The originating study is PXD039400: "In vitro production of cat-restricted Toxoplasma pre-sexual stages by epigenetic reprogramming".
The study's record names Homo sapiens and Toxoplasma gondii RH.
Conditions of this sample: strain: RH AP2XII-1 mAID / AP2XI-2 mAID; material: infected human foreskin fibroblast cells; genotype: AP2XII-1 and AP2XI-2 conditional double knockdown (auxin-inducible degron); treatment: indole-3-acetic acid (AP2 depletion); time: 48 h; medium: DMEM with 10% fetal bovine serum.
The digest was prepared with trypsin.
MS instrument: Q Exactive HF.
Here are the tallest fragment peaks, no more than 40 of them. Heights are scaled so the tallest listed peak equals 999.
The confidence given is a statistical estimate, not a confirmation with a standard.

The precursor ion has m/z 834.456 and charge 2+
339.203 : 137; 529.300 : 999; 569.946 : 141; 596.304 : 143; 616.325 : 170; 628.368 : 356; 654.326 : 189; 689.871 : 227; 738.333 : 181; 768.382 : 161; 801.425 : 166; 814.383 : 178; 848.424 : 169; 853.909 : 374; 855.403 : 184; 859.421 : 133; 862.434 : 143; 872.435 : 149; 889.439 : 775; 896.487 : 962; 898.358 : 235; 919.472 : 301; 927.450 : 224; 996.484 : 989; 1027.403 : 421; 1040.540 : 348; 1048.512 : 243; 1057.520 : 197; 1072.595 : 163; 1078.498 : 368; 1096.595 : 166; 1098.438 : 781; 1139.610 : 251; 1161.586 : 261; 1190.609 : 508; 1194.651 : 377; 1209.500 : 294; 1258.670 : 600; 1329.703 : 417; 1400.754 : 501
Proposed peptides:
1) APVAAGEAM(ox)LIVPDLGK, probability 0.99
Mods: oxidation on M9
Monoisotopic mass: 1666.8964 Da
Matched intensity: 32%
Bonds covered: 8 of 16
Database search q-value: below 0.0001
Order taken from the database: A1-V3, G6-E7, A8-M9, P13-K17
Fragment ions:
- b4, 339.203
- y5, 529.300
- b7, 596.304
- y6, 628.368
- b9, 814.383
- b10, 927.450
- b11, 1040.540
- y10, 1072.595
- b12, 1139.610
- y12, 1258.670
- y13, 1329.703
- y14, 1400.754